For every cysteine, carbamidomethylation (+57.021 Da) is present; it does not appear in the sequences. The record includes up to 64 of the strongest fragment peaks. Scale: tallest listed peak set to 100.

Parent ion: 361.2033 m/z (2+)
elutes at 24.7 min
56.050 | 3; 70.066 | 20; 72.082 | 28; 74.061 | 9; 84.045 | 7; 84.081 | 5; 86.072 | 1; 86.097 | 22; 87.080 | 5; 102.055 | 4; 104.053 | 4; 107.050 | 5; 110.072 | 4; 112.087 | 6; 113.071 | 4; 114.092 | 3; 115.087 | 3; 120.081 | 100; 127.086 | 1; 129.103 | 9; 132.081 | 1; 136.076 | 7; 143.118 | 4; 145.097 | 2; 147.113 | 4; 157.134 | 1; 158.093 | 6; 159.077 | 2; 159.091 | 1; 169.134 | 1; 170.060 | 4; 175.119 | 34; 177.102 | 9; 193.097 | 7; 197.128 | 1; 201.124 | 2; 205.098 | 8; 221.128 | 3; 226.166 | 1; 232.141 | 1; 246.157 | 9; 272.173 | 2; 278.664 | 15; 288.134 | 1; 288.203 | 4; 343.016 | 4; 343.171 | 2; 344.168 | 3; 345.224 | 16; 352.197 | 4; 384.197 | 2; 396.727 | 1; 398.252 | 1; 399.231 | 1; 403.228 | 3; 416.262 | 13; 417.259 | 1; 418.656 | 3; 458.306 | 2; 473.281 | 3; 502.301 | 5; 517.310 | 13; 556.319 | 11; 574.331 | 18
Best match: FGTAGLR
Reliability: 99%
Error: +0.2 ppm
Explained intensity: 61%
Organism: Frankia alni
Neutral mass: 720.392 Da
Order not fixed by the main ion series: none
Annotated peaks:
* 175.119 = y1
* 288.203 = y2
* 345.224 = y3
* 416.262 = y4
* 517.310 = y5
* 574.331 = y6
* 205.098 = b2
* 158.093 = y1-17
* 398.252 = y4-18
* 399.231 = y4-17
* 556.319 = y6-18
* 278.664 = y6-18^2+
* 288.134 = b3-18
* 177.102 = a2
* 352.197 = precursor-18^2+
* 159.077 = int(GT)
* 74.061 = imm(T)
* 86.097 = imm(L/I)
* 112.087 = imm(R-17)
* 120.081 = imm(F)

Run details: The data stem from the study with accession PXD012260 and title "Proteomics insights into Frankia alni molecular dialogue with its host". Sample organism: Frankia alni ACN14a. Recorded for this sample: strain: ACN14a. Cleaved with trypsin. Acquisition was done on Q Exactive.